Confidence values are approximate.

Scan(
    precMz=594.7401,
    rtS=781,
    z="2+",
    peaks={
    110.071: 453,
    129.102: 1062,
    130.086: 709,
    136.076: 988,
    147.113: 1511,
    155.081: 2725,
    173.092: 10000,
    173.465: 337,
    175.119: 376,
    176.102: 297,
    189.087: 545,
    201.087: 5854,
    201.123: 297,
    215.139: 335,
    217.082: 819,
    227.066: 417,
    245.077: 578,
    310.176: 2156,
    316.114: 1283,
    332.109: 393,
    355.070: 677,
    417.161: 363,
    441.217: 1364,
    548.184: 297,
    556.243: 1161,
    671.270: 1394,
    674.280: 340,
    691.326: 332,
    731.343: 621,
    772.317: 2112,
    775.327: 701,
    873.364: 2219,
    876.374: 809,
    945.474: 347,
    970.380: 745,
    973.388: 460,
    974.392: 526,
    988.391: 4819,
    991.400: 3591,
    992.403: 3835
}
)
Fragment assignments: y1 at 147.113; y2 at 310.176; y3 at 441.217; y4 at 556.243; y5 at 671.270; y6 at 772.317; y7 at 873.364; y8 at 988.391; b2 at 201.087; b3 at 316.114; b4 at 417.161; y1-H2O at 129.102; y1-NH3 at 130.086; y8-H2O at 970.380; a2 at 173.092; internal DT-CO at 189.087; internal DT at 217.082; internal ED-H2O at 227.066; internal ED at 245.077; internal TDD at 332.109; imm. Y at 136.076
Best candidate: AEDTTDDMYK (confident)
Modifications: none; Theoretical neutral mass: 1187.4652 Da; Precursor error: +0.3 ppm; Bond coverage: 8 of 9; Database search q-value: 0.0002; Observed mass: 1187.466 Da; Stretches of unproven order: A1-E2

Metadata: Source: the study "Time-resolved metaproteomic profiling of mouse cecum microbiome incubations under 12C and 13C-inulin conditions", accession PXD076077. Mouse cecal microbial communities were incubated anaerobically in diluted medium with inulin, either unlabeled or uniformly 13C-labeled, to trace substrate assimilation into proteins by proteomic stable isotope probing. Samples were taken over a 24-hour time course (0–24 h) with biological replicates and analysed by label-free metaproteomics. The protease used was trypsin. Instrument: Orbitrap Fusion, HCD.